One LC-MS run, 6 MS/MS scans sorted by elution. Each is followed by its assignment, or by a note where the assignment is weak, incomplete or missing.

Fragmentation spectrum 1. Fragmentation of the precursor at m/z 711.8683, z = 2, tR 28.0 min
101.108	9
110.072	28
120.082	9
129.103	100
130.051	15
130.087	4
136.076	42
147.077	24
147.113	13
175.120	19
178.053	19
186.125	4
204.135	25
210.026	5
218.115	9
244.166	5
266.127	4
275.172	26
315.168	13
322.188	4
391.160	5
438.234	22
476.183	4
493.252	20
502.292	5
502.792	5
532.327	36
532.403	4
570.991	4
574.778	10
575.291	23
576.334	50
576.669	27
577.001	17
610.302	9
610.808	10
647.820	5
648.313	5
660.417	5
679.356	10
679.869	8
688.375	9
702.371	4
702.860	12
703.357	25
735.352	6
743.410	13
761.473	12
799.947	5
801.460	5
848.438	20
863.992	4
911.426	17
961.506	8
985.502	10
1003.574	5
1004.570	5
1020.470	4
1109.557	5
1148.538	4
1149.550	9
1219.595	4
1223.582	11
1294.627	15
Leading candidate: KADFC[+57.0215]IIHYAGK
Confidence: confident
Labelled peaks: a1 (101.108) | immonium H (110.072) | immonium F (120.082) | y1-H2O (129.103) | y1-NH3 (130.087) | immonium Y (136.076) | y1 (147.113) | y2-H2O (186.125) | y2 (204.135) | y3 (275.172) | b3 (315.168) | y4 (438.234) | b8²⁺ (493.252) | b9²⁺ (574.778) | y5 (575.291) | b10²⁺ (610.302) | b10²⁺ iso1 (610.808) | y11²⁺ (647.820) | y6 (688.375) | parent-H2O²⁺ (702.860) | parent-NH3²⁺ (703.357) | b6 (735.352) | y7 (801.460) | b7 (848.438) | y8 (961.506) | b8 (985.502) | b10 (1219.595) | y10 (1223.582) | y11 (1294.627)

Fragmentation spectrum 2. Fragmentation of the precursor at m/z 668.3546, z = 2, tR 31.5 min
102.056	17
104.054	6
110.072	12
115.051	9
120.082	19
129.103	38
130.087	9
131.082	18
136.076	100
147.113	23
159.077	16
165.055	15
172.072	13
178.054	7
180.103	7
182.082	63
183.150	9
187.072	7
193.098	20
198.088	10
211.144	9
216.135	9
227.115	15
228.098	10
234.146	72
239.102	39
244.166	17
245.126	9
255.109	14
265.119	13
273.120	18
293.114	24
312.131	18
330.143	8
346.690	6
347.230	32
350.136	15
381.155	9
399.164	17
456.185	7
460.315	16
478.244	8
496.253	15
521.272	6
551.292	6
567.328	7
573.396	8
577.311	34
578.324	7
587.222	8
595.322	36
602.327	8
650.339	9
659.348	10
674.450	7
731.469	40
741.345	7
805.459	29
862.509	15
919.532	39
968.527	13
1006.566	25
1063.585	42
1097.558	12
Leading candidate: GGGTGSGMGTLLLSK
Confidence: possible
Alternatives: GGGTGSGMGTLLISK - possible
Labelled peaks (top candidate): immonium M (104.054) | b2 (115.051) | y1-H2O (129.103) | y1-NH3 (130.087) | y1 (147.113) | b3 (172.072) | y2-H2O (216.135) | y2 (234.146) | a4 (245.126) | b4-H2O (255.109) | b4 (273.120) | b5-H2O (312.131) | b5 (330.143) | y3 (347.230) | b6-H2O (399.164) | b7-H2O (456.185) | y4 (460.315) | y5 (573.396) | b8-H2O (587.222) | y13-H2O²⁺ (602.327) | parent-H2O²⁺ (659.348) | y6 (674.450) | y7 (731.469) | y8 (862.509) | y9 (919.532) | y10 (1006.566) | y11 (1063.585)

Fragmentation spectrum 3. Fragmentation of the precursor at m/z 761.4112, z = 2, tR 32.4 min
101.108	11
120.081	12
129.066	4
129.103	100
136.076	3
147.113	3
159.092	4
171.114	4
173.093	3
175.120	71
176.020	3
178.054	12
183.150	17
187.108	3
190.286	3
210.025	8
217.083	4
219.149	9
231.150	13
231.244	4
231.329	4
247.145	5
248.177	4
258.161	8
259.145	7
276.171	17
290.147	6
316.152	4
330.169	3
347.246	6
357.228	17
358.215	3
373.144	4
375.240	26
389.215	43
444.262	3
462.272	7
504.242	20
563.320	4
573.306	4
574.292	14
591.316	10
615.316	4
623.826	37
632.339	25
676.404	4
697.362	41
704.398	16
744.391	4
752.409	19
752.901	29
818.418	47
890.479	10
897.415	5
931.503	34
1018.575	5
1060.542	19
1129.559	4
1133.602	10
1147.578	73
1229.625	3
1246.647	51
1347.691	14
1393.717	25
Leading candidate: KFVSELWKDVDR
Confidence: confident
Labelled peaks: a1 (101.108) | immonium F (120.081) | immonium W (159.092) | y1 (175.120) | int. VS (187.108) | int. SE (217.083) | int. FV-CO (219.149) | int. FV (247.145) | a2 (248.177) | b2-H2O (258.161) | b2-NH3 (259.145) | b2 (276.171) | y2 (290.147) | int. VSE (316.152) | int. SEL (330.169) | a3 (347.246) | b3-H2O (357.228) | b3-NH3 (358.215) | b3 (375.240) | y3 (389.215) | b4-H2O (444.262) | b4 (462.272) | y4 (504.242) | a5 (563.320) | b5-H2O (573.306) | y9²⁺ (574.292) | b5 (591.316) | y5-NH3 (615.316) | y10²⁺ (623.826) | y5 (632.339) | a6 (676.404) | y11²⁺ (697.362) | b6 (704.398) | parent-H2O²⁺ (752.409) | parent-NH3²⁺ (752.901) | y6 (818.418) | b7 (890.479) | y7 (931.503) | b8 (1018.575) | y8 (1060.542) | y9-H2O (1129.559) | b9 (1133.602) | y9 (1147.578) | y10-NH3 (1229.625) | y10 (1246.647) | b11 (1347.691) | y11 (1393.717)

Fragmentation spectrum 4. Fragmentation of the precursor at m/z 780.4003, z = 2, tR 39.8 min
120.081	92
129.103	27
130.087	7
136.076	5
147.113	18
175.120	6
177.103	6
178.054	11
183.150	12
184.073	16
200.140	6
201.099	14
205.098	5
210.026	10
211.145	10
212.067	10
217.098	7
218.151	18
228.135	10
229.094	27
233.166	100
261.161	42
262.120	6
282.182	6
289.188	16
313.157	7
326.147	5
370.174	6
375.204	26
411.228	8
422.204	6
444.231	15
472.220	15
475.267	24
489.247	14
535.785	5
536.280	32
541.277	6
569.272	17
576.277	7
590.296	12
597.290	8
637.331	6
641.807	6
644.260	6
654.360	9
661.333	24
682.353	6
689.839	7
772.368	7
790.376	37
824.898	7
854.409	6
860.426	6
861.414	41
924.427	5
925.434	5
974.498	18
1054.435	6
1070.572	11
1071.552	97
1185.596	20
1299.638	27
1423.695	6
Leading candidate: FINNPLAQ[+0.9840]ADWAAK
Confidence: confident
Labelled peaks: immonium F (120.081) | y1-H2O (129.103) | y1-NH3 (130.087) | y1 (147.113) | int. PL-CO (183.150) | y2-H2O (200.140) | int. NN-CO (201.099) | int. PL (211.145) | y2 (218.151) | int. IN (228.135) | int. NN (229.094) | a2 (233.166) | b2 (261.161) | int. PLA (282.182) | y3 (289.188) | int. NNP (326.147) | b3 (375.204) | int. PLAQ[+0.9840] (411.228) | y8-H2O²⁺ (422.204) | b4-NH3 (472.220) | y4 (475.267) | b4 (489.247) | y10²⁺ (536.280) | b5-NH3 (569.272) | y5 (590.296) | int. PLAQ[+0.9840]AD (597.290) | y12-NH3²⁺ (641.807) | y6 (661.333) | b6-NH3 (682.353) | y7-H2O (772.368) | y7 (790.376) | y8 (861.414) | y9 (974.498) | y10 (1071.552) | y11 (1185.596) | y12 (1299.638)

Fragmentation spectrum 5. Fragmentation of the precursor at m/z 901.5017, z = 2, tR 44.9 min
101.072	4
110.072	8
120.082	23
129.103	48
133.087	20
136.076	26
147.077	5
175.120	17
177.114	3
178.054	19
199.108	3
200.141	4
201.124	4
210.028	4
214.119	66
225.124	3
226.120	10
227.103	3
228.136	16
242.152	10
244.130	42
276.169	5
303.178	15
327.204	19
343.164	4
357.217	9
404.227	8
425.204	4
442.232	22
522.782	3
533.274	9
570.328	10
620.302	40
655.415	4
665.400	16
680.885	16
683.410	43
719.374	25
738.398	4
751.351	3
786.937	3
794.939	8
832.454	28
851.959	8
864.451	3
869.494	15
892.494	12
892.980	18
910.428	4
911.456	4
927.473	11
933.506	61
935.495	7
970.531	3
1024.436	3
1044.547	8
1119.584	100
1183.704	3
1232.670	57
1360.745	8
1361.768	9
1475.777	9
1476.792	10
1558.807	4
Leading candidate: VNLDKLWTLVSEQTR
Confidence: confident
Labelled peaks: immonium Q (101.072) | y1 (175.120) | int. NL-CO (200.141) | b2 (214.119) | int. NL (228.136) | int. DK (244.130) | y2 (276.169) | b3 (327.204) | int. NLD (343.164) | int. LDK (357.217) | y3 (404.227) | b4-NH3 (425.204) | b4 (442.232) | y4 (533.274) | b5 (570.328) | y5 (620.302) | a6 (655.415) | b6-H2O (665.400) | y11²⁺ (680.885) | b6 (683.410) | y6 (719.374) | y12²⁺ (738.398) | y13²⁺ (794.939) | y7 (832.454) | y14²⁺ (851.959) | b7 (869.494) | parent-H2O²⁺ (892.494) | parent-NH3²⁺ (892.980) | y8 (933.506) | b8 (970.531) | y9 (1119.584) | y10 (1232.670) | y12 (1475.777) | y12 iso1 (1476.792)

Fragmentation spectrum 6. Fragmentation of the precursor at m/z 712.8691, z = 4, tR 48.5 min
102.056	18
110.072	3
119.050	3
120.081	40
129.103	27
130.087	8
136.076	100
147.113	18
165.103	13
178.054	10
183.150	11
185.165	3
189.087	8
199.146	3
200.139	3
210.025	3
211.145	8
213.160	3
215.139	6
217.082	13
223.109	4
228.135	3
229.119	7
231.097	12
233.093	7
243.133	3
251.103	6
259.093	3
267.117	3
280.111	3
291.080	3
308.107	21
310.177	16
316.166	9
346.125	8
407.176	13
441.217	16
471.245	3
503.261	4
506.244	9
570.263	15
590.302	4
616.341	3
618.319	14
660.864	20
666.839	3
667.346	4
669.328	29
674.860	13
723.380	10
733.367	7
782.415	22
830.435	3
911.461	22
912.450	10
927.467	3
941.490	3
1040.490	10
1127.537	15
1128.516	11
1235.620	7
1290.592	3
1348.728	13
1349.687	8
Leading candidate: FC[+57.0215]VVINPYKNLPIYSEEIVEMYK
Confidence: confident
Labelled peaks: immonium E (102.056) | immonium F (120.081) | y1-H2O (129.103) | y1-NH3 (130.087) | immonium Y (136.076) | y1 (147.113) | int. LP-CO (183.150) | int. VI-CO (185.165) | int. SE-CO (189.087) | int. VV (199.146) | int. IN-CO (200.139) | int. LP (211.145) | int. VI (213.160) | int. EI-CO (215.139) | int. SE (217.082) | int. YS-CO (223.109) | int. IN (228.135) | int. VE (229.119) | int. EE-CO (231.097) | int. YS-H2O (233.093) | int. EI (243.133) | int. YS (251.103) | int. EE (259.093) | a2 (280.111) | b2 (308.107) | y2 (310.177) | int. SEE (346.125) | b3 (407.176) | y3 (441.217) | int. EEIV (471.245) | int. NPYK (503.261) | b4 (506.244) | y4 (570.263) | b10²⁺ (618.319) | y5 (669.328) | b11²⁺ (674.860) | b12²⁺ (723.380) | b6 (733.367) | y6 (782.415) | b7 (830.435) | y7 (911.461) | y8 (1040.490) | y9 (1127.537) | b10 (1235.620) | y10 (1290.592) | b11 (1348.728)

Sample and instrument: Source species: Homo sapiens. Recorded for this sample: strain: HUVEC; material: endothelial cell lysate immunoprecipitate; treatment: VEGF; time: 10 min; extract: control IP (mouse IgG); method: nanoLC-MS/MS Q Exactive, label-free DDA. The peptide ions were fragmented by HCD.